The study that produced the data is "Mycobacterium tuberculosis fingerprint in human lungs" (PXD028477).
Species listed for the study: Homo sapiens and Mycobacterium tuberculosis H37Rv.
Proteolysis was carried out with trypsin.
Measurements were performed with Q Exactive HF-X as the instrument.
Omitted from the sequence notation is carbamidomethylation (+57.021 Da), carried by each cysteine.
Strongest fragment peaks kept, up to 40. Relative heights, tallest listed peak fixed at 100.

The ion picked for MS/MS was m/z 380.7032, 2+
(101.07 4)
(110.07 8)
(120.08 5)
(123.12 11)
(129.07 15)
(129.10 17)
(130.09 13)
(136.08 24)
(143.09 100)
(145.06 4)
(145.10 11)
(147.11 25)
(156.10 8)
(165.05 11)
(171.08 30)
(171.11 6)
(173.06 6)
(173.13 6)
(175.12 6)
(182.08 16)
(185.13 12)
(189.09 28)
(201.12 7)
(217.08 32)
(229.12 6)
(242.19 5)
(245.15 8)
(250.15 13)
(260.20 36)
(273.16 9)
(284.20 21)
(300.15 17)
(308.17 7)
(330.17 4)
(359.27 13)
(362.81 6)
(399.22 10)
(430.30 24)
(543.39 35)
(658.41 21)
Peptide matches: unassigned